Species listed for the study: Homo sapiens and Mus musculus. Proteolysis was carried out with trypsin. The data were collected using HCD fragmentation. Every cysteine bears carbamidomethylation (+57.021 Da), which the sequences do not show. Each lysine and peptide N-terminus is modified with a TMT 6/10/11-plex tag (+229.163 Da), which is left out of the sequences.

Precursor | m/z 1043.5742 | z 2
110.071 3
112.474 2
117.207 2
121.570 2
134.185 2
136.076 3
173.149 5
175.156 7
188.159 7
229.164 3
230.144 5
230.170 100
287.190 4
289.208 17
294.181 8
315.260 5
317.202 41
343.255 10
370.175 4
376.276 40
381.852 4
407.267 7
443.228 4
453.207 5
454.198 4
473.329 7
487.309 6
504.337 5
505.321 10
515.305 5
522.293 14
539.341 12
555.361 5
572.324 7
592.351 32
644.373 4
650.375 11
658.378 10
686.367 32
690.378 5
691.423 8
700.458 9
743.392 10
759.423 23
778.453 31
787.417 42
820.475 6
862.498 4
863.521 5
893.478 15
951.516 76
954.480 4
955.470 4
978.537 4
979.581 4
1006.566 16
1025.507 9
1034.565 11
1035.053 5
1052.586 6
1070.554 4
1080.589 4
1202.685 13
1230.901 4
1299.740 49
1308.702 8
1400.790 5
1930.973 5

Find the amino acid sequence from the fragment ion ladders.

Neutral precursor mass: 2085.134 Da, from m/z 1043.5742 at charge 2+.

y-ion ladder, read starting at the C-terminus, from H2O plus a proton (19.018):
y1 376.276: +357.258 = K(+229.16)
y2 505.321: +129.045 = E
y3 592.351: +87.030 = S
y4 691.423: +99.072 = V
y5 778.453: +87.030 = S
y6 893.478: +115.025 = D
y7 1006.566: +113.088 = L/I
y9 1202.685: +196.119 = a gap that fits P + V (order open)
y10 1299.740: +97.055 = P
y11 1400.790: +101.050 = T
From the end of the y ladder to the whole peptide (MH+): 685.35 = an open gap

b series | from N-terminus | start H+ (1.007):
b1 317.202: +316.195 = S with the terminal +229.16
b3 515.305: +198.103 = a gap that fits P + T (order open)
b4 572.324: +57.019 = G
b5 686.367: +114.043 = N
b6 787.417: +101.050 = T
b(n) 1080.589: +293.172 = a gap that fits H + R (order open)
b(n) 1308.702: +228.113 = a gap that fits D + L/I, or E + V, or M + P (order open)

From these steps alone: S<198.103>GNTP<196.119>LDSVSEK. Read L as L or I.

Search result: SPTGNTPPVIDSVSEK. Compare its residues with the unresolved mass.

Gap 198.103 -> PT (198.100)
Gap 196.119 -> PV (196.121)
Peptide mass: 2085.136 Da (calculated).

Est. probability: 99%
Interpreted peaks:
tag ion	230.170
a1	289.208
internal PPV	294.181
b1	317.202
internal PTGN	370.175
y1	376.276
internal PPVI	407.267
a3	487.309
y2	505.321
b3	515.305
internal PPVID	522.293
b4	572.324
y3	592.351
y10++	650.375
a5	658.378
b5	686.367
y4	691.423
a6	759.423
y5	778.453
b6	787.417
y6	893.478
y7	1006.566
precursor-H2O++	1034.565
precursor-NH3++	1035.053
b9	1080.589
y9	1202.685
y10	1299.740
b11	1308.702
y11	1400.790